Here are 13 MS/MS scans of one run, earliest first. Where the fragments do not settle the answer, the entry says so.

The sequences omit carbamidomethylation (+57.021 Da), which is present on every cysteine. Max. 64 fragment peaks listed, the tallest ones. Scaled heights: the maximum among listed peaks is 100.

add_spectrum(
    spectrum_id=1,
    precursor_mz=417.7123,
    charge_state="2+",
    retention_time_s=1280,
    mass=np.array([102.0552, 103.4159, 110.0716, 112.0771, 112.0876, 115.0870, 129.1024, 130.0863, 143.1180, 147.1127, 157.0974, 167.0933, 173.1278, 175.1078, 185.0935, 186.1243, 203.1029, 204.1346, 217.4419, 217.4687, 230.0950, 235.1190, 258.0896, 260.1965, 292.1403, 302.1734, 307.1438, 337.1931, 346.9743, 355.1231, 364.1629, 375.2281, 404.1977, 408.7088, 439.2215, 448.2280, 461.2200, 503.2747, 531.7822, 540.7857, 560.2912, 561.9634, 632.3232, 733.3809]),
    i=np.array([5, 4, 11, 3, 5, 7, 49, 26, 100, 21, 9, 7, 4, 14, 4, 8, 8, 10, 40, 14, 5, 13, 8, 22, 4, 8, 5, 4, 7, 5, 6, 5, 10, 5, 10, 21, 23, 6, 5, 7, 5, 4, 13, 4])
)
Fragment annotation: y1 147.1127, y2 260.1965, y3 375.2281, y4 503.2747, y5 632.3232, y6 733.3809, b2 203.1029, y1-H2O 129.1024, y1-NH3 130.0863, b2-H2O 185.0935, a2 175.1078, precursor-H2O 2+ 408.7088, Imm-E 102.0552
Peptide call: TTEQDLK (prob. 0.99)
Mods: none
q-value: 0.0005
Protein match: TAR DNA-binding protein 43 (TARDBP, Q13148)
Precursor neutral mass: 833.410 Da

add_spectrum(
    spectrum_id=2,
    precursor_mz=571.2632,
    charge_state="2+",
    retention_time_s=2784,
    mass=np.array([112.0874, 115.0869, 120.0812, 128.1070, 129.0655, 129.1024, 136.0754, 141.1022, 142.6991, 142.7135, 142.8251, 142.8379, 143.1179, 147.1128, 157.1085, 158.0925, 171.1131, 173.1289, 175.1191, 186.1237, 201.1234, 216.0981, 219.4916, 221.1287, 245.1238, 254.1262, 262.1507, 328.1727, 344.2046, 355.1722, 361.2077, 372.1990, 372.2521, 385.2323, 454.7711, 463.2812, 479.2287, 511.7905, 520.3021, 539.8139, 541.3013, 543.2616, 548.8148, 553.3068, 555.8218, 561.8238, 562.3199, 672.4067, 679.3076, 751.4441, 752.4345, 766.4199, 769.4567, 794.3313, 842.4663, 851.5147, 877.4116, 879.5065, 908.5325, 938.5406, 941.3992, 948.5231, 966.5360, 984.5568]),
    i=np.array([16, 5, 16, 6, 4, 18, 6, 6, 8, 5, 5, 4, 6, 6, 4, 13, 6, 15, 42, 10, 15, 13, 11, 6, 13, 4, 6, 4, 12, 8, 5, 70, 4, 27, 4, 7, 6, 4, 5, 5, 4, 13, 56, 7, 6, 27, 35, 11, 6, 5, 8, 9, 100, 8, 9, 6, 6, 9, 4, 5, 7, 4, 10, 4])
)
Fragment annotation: y1 147.1128, y4 479.2287, y6 679.3076, y7 794.3313, y8 941.3992, b2 201.1234, y1-H2O 129.1024, a2 173.1289, Imm-F 120.0812
Peptide call: VTFDAEAM[+15.9949]NK (prob. 0.90)
Mods: oxidation on M8
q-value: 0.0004
Protein match: Telomerase-binding protein EST1A (SMG6, Q86US8)
Precursor neutral mass: 1140.512 Da

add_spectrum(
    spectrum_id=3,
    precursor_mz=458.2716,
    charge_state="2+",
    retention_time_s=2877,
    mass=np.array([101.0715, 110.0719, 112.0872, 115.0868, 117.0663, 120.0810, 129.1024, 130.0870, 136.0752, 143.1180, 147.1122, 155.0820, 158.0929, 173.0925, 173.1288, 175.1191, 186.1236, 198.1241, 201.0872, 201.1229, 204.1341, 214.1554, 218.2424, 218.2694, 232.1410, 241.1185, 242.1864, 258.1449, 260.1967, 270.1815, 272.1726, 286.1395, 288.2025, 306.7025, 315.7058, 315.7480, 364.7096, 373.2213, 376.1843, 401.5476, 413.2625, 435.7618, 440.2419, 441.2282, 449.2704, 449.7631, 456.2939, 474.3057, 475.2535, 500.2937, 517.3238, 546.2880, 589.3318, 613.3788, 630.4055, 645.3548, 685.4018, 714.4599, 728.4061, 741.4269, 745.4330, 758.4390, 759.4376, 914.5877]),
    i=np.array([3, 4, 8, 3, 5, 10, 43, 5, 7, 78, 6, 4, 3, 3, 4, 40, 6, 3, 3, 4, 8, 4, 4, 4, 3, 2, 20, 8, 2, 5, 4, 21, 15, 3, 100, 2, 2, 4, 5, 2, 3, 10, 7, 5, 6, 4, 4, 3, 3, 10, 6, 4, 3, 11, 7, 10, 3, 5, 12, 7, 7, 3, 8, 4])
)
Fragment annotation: y1 175.1191, y4 517.3238, y5 630.4055, y5 2+ 315.7058, y6 745.4330, y6 2+ 373.2213, b3 286.1395, b7 741.4269, y1-NH3 158.0929, y3-NH3 413.2625, y4-NH3 500.2937, y5-NH3 613.3788, y5-H2O 2+ 306.7025, y6-NH3 728.4061, y6-NH3 2+ 364.7096, a2 143.1180, a3 258.1449, precursor-H2O 2+ 449.2704, precursor-NH3 2+ 449.7631, internal LS-CO 173.1288, internal LS 201.1229, internal LSRV 456.2939, Imm-R-NH3 112.0872
Peptide call: GLDLSRVR (prob. 0.95)
Mods: none
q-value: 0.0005
Protein match: Disco-interacting protein 2 homolog C (DIP2C, Q9Y2E4)
Precursor neutral mass: 914.529 Da

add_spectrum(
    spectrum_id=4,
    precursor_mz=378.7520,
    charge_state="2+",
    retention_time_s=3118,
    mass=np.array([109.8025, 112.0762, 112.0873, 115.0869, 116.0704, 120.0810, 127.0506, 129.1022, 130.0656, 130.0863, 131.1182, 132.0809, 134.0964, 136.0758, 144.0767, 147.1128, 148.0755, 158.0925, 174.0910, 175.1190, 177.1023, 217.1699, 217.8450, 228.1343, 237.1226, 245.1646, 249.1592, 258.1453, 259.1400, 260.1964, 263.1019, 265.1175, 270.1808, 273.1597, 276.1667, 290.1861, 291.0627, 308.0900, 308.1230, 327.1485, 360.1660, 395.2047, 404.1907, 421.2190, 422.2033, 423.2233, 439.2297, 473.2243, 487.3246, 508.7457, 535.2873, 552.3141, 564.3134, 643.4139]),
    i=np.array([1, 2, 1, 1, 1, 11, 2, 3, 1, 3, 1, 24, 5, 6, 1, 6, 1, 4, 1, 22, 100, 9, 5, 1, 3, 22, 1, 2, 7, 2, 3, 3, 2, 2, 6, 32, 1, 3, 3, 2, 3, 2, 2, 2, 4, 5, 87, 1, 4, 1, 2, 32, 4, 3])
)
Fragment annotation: y1 147.1128, y2 260.1964, y4 487.3246, y6 643.4139, b3 270.1808, y1-H2O 129.1022, y1-NH3 130.0863
Peptide call: LVGNILK (prob. 0.70); or IVGVLQK (prob. 0.20)
Another sequence also explains some of the peaks.
Precursor neutral mass: 755.489 Da

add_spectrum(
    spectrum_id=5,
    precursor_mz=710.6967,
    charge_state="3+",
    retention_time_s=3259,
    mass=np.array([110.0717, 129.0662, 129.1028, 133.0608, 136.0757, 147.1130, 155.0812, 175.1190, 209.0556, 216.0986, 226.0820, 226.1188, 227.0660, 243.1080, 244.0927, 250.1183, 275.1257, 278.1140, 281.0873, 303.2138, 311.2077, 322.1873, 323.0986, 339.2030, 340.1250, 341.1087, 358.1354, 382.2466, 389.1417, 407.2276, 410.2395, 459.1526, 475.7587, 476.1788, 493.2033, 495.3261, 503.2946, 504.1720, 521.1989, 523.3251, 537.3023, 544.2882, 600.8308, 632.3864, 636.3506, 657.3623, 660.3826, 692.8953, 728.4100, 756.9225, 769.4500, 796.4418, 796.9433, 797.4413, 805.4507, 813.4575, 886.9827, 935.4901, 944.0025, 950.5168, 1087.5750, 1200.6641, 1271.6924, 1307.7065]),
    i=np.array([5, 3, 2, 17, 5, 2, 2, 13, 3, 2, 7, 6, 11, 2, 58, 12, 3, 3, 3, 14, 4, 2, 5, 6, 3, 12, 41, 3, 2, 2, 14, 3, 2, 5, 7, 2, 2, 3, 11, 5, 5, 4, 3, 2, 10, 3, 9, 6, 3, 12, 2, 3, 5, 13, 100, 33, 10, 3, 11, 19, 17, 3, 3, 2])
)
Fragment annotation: y1 175.1190, y2 303.2138, y4 503.2946, y7 813.4575, y7 2+ 407.2276, y8 950.5168, y8 2+ 475.7587, y9 1087.5750, y9 2+ 544.2882, y10 1200.6641, y10 2+ 600.8308, y11 1271.6924, y11 2+ 636.3506, y12 2+ 692.8953, y13 2+ 728.4100, y14 2+ 756.9225, y15 2+ 805.4507, y16 2+ 886.9827, y17 2+ 944.0025, b2 244.0927, b3 358.1354, b4 521.1989, y15-NH3 2+ 796.9433, y17-NH3 2+ 935.4901, b2-H2O 226.0820, b2-NH3 227.0660, b3-H2O 340.1250, b3-NH3 341.1087, b4-NH3 504.1720, a2 216.0986, a4 493.2033, internal GA 129.0662, internal PG 155.0812, internal PGA 226.1188, internal QN 243.1080, internal NY-CO 250.1183, internal HH 275.1257, internal NY 278.1140, internal AIH 322.1873, internal PGAI 339.2030, internal PGAIA 410.2395, internal PGAIAI 523.3251, Imm-H 110.0717, Imm-Y 136.0757
Peptide call: DQNYPGAIAIHHPNVAEKR (prob. 0.99)
Mods: none
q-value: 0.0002
Protein match: Protease 1 (P15636)
Precursor neutral mass: 2129.068 Da

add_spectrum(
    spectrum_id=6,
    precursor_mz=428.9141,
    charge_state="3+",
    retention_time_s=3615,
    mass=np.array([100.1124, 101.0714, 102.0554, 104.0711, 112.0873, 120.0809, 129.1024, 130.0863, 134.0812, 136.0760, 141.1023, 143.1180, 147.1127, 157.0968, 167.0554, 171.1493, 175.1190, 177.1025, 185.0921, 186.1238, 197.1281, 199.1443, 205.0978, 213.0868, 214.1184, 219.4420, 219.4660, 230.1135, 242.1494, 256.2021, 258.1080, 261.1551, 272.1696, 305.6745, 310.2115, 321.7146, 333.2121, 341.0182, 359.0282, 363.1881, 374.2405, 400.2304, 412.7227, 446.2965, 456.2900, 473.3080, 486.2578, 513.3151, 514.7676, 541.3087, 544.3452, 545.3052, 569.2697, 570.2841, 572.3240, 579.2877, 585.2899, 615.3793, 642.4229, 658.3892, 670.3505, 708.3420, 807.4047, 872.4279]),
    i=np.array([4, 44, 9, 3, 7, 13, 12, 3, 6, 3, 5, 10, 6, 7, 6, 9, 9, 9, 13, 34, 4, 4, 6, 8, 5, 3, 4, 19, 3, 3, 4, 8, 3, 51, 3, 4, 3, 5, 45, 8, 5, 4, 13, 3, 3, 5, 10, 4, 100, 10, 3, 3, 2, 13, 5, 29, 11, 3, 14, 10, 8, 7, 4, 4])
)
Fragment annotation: y1 147.1127, y2 261.1551, y3 374.2405, y4 473.3080, y5 544.3452, y6 615.3793, b5 541.3087, b6 670.3505, y1-H2O 129.1024, y1-NH3 130.0863, a5 513.3151, Imm-E 102.0554, Imm-R-NH3 112.0873
Peptide call: REAALEAAVLNK (prob. 0.90)
Mods: none
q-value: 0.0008
Protein match: Constitutive coactivator of PPAR-gamma-like protein 1 (FAM120A, Q9NZB2)
Precursor neutral mass: 1283.720 Da

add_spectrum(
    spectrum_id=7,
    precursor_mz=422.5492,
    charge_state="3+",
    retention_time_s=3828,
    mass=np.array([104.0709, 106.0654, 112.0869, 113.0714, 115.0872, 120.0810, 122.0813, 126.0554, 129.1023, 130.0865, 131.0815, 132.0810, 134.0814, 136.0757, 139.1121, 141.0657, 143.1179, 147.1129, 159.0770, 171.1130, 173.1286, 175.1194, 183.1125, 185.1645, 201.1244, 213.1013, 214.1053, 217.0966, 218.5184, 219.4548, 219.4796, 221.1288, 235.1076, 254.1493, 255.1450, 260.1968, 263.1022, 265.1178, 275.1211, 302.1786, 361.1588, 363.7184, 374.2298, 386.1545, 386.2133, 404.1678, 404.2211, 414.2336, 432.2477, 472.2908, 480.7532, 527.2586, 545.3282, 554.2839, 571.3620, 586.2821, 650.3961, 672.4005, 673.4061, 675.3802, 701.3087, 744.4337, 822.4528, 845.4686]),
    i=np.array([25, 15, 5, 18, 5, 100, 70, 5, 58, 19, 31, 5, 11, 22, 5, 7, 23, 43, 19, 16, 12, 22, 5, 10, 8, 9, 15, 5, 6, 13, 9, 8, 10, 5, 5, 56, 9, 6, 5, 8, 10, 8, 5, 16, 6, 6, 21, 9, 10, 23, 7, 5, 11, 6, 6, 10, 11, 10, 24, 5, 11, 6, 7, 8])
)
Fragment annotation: y1 147.1129, y2 260.1968, y4 432.2477, y5 545.3282, y8 845.4686, y9 2+ 480.7532, y10 2+ 554.2839, b2 159.0770, b7 2+ 361.1588, y1-H2O 129.1023, y1-NH3 130.0865, y4-H2O 414.2336, y7-NH3 2+ 386.2133, b2-H2O 141.0657, a2 131.0815, Imm-F 120.0810
Peptide call: GTFDGDKLGDLK (prob. 0.99)
Mods: none
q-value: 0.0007
Protein match: Pumilio homolog 1 (PUM1, Q14671)
Precursor neutral mass: 1264.626 Da

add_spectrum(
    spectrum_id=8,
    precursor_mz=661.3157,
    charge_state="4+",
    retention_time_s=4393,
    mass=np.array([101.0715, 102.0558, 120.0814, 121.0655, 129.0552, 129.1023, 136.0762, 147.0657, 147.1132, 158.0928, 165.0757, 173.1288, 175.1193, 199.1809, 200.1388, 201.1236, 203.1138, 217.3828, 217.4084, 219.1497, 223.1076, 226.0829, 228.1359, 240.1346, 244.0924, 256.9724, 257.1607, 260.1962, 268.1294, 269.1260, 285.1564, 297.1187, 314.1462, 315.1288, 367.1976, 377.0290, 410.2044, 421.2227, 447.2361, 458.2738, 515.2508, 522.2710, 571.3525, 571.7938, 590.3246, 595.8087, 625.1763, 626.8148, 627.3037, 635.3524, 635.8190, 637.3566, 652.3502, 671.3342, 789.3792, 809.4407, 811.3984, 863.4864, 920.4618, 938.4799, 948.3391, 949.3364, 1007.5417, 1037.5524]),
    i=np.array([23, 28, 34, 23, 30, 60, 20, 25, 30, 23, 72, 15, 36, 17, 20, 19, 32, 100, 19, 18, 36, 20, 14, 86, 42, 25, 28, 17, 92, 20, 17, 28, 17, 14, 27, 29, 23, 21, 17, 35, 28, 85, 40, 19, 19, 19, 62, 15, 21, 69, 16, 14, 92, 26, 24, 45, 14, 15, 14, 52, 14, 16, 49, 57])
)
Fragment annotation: y1 175.1193, y4 447.2361, y9 2+ 515.2508, y10 2+ 571.7938, y11 2+ 635.8190, y12 2+ 671.3342, b2 244.0924, b3 315.1288, y1-NH3 158.0928, y11-H2O 2+ 626.8148, y11-NH3 2+ 627.3037, b2-H2O 226.0829, b3-H2O 297.1187, b4-H2O 410.2044, a1 102.0558, Imm-Q 101.0715
Peptide call: ENALVQM[+15.9949]ADANQAQLAM[+15.9949]NHLSGQR (prob. 0.90)
Mods: oxidation on M7 and oxidation on M17
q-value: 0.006
Protein match: Polypyrimidine tract-binding protein 3 (PTBP3, O95758)
Precursor neutral mass: 2641.234 Da

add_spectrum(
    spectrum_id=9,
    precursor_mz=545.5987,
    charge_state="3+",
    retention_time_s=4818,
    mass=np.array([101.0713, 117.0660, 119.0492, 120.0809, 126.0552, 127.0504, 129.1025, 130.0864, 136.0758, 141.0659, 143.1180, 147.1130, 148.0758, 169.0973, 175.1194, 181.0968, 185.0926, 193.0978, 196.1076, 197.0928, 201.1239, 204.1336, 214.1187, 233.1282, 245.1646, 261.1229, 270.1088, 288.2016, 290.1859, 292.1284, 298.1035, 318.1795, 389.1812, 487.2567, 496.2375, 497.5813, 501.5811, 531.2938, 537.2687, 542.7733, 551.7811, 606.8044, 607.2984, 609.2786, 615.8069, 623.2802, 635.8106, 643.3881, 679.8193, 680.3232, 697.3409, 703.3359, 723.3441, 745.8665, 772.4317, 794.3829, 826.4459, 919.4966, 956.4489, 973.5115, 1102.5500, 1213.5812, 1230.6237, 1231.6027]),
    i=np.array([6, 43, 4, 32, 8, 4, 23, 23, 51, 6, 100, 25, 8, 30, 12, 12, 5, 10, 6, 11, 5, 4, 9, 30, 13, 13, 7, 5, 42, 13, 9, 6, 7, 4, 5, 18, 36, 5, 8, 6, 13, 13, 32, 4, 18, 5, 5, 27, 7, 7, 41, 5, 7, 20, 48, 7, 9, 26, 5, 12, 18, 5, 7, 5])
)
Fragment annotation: y1 147.1130, y8 973.5115, y8 2+ 487.2567, y9 1102.5500, y9 2+ 551.7811, y11 1230.6237, y11 2+ 615.8069, y12 2+ 680.3232, y1-H2O 129.1025, y1-NH3 130.0864, y9-H2O 2+ 542.7733, y11-NH3 1213.5812, y11-H2O 2+ 606.8044, y11-NH3 2+ 607.2984, Imm-Q 101.0713, Imm-F 120.0809
Peptide call: FQEGAEMLLNPEEK (prob. 0.70)
Precursor neutral mass: 1633.774 Da

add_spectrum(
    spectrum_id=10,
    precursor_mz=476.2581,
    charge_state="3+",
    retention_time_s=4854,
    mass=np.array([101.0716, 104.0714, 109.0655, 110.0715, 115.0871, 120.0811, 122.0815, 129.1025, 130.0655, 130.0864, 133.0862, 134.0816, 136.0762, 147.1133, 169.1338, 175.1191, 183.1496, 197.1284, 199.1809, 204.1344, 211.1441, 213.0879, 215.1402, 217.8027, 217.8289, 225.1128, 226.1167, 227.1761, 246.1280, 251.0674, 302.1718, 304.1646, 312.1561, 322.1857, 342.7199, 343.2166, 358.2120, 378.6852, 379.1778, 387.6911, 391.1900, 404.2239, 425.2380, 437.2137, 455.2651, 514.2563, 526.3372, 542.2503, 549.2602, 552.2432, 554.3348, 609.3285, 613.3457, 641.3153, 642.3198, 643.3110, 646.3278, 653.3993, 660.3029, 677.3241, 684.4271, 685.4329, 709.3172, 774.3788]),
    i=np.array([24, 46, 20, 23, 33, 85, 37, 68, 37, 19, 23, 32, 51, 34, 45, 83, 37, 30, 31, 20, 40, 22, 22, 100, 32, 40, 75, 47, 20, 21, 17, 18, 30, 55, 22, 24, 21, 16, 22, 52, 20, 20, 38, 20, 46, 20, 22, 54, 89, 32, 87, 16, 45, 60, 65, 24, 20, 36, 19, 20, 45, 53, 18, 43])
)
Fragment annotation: y1 175.1191, y2 304.1646, y3 391.1900, y5 549.2602, y6 677.3241, y7 774.3788, y7 2+ 387.6911, b2 197.1284, b5 554.3348, b6 653.3993, y6-NH3 660.3029, y7-H2O 2+ 378.6852, y7-NH3 2+ 379.1778, a2 169.1338, a5 526.3372, internal PLF 358.2120, internal PPLF 455.2651, Imm-Q 101.0716, Imm-F 120.0811
Peptide call: VPPLFVPQGTSER (prob. 0.90)
Mods: none
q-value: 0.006
Protein match: Protein mono-ADP-ribosyltransferase PARP12 (PARP12, Q9H0J9)
Precursor neutral mass: 1425.752 Da

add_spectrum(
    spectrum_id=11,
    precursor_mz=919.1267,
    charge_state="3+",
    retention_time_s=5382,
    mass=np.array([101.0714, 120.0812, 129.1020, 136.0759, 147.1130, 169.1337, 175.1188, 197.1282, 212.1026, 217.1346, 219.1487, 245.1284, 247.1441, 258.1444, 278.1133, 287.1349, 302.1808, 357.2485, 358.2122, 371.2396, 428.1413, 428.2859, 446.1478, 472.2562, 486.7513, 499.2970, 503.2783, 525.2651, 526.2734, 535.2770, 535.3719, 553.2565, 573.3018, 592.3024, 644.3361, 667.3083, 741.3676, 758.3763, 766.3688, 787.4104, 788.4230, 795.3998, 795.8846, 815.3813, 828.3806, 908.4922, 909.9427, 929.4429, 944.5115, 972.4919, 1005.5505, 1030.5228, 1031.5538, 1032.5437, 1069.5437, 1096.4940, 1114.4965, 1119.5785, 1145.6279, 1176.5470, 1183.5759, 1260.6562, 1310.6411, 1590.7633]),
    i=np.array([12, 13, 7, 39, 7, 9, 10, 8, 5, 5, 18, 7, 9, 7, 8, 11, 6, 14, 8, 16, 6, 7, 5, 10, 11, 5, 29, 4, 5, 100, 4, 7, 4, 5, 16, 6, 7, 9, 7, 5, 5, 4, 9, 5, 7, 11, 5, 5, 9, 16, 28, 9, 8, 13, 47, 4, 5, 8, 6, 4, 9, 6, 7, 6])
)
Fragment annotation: y1 175.1188, y3 371.2396, y4 499.2970, y8 972.4919, y8 2+ 486.7513, y9 1069.5437, y9 2+ 535.2770, y10 1183.5759, y10 2+ 592.3024, b3 287.1349, b6 644.3361, b7 758.3763, b11 1114.4965, b13 1310.6411, y8-CH4SO 908.4922, y9-CH4SO 1005.5505, y9-CH4SO 2+ 503.2783, y9-H2O 2+ 526.2734, b7-NH3 741.3676, b11-H2O 1096.4940, internal PV-CO 169.1337, internal PV 197.1282, internal NP 212.1026, internal PF-CO 217.1346, internal PF 245.1284, internal YN 278.1133, internal PFI 358.2122, internal PFIN 472.2562, internal PVVYN 573.3018, Imm-Q 101.0714, Imm-F 120.0812, Imm-Y 136.0759
Peptide call: TGQPFINPDGSPVVYNPPM[+15.9949]TQQPVR (prob. 0.90)
Mods: oxidation on M19
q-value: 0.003
Protein match: R3H domain-containing protein 1 (R3HDM1, Q15032)
Precursor neutral mass: 2754.358 Da

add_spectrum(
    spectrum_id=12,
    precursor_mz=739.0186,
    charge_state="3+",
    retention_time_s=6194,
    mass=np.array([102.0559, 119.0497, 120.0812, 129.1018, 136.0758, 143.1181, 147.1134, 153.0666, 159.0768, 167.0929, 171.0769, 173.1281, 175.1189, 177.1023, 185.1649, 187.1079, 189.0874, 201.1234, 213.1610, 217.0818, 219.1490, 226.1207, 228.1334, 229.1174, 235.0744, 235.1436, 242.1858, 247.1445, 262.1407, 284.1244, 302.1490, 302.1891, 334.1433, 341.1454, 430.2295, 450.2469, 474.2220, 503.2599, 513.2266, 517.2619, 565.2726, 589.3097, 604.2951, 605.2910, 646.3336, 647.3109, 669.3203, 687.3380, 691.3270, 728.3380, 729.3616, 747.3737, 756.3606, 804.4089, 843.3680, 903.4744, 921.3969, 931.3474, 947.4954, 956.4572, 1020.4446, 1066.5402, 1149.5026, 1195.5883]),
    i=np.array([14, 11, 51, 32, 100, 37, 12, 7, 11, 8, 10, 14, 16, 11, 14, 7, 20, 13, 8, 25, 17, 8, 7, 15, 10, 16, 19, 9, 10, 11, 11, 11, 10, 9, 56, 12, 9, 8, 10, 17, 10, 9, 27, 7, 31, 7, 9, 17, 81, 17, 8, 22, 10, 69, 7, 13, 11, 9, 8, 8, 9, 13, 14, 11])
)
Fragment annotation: y1 147.1134, y2 262.1407, y3 2+ 167.0929, y4 430.2295, y5 517.2619, y6 604.2951, y7 691.3270, y8 804.4089, y9 903.4744, y10 1066.5402, y11 1195.5883, y19 2+ 956.4572, b2 217.0818, b8 687.3380, b10 921.3969, b12 1149.5026, y1-H2O 129.1018, b6-H2O 513.2266, b8-H2O 669.3203, b9-H2O 756.3606, a2 189.0874, internal LS-CO 173.1281, internal VL-CO 185.1649, internal VS 187.1079, internal LS 201.1234, internal VL 213.1610, internal GGL 228.1334, internal VE 229.1174, internal SM[+15.9949] 235.0744, internal PAD 284.1244, internal VSM[+15.9949] 334.1433, Imm-E 102.0559, Imm-Y 136.0758
Peptide call: SESGGLGVSM[+15.9949]VEYVLSSSPADK (prob. 0.99)
Mods: oxidation on M10
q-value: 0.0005
Protein match: Pumilio homolog 2 (PUM2, Q8TB72)
Precursor neutral mass: 2214.034 Da

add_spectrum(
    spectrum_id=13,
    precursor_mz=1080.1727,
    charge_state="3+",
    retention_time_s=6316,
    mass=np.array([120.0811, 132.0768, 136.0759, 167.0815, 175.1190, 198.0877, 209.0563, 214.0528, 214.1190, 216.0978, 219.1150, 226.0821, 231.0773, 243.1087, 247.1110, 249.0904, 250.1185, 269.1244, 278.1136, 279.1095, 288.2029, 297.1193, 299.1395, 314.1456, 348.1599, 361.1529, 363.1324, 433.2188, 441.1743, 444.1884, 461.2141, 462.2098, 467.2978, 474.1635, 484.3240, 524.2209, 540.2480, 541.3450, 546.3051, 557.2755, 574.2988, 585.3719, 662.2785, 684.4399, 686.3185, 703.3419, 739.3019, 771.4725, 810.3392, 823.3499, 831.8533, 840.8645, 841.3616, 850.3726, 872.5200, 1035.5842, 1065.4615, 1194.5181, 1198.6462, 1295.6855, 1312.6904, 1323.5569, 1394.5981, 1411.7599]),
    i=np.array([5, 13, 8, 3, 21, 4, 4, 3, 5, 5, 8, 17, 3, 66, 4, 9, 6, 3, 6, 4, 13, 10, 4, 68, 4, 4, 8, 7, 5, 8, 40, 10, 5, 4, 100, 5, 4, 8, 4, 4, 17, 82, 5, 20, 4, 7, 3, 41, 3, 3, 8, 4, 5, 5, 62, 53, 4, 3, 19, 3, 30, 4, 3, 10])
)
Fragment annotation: y1 175.1190, y2 288.2029, y4 484.3240, y5 585.3719, y6 684.4399, y7 771.4725, y8 872.5200, y9 1035.5842, y10 1198.6462, y11 1312.6904, y12 1411.7599, b2 243.1087, b3 314.1456, b4 461.2141, b5 574.2988, b6 703.3419, b7 850.3726, b9 1065.4615, b10 1194.5181, b11 1323.5569, b12 1394.5981, y4-NH3 467.2978, b2-NH3 226.0821, b3-NH3 297.1193, b4-NH3 444.1884, b5-NH3 557.2755, b6-NH3 686.3185, a4 433.2188, a5 546.3051, internal NT-H2O 198.0877, internal VN 214.1190, internal NT 216.0978, internal AF 219.1150, internal M[+15.9949]V 247.1110, internal TM[+15.9949] 249.0904, internal NY-CO 250.1185, internal NY 278.1136, internal TM[+15.9949]V 348.1599, internal M[+15.9949]VN 361.1529, internal M[+15.9949]NT 363.1324, internal NYY 441.1743, internal M[+15.9949]VNY 524.2209, internal VNYY 540.2480, Imm-F 120.0811, Imm-Y 136.0759
Peptide call: NQAFIEM[+15.9949]NTEEAANTM[+15.9949]VNYYTSVTPVLR (prob. 0.99)
Mods: oxidation on M7 and oxidation on M16
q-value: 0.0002
Protein match: Polypyrimidine tract-binding protein 1 (PTBP1, P26599)
Precursor neutral mass: 3237.496 Da

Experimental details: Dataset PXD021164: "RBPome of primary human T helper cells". The sample is from Homo sapiens. The study maps RNA-binding proteins (the RBPome) of primary T helper cells by UV crosslinking followed by oligo-dT RNA interactome capture and orthogonal organic phase separation. This human RNA interactome capture subset compares UV-crosslinked with non-crosslinked CD4+ T cell blasts cultured under TH0 conditions from separate donors, plus one induced regulatory T cell sample. Sample conditions: material: CD4+ T helper cells (TH0 culture); treatment: UV crosslinking; extract: oligo-dT RNA interactome capture eluate, RNase treated. The proteins underwent trypsin digestion. Spectra were recorded on Q Exactive HF using HCD fragmentation.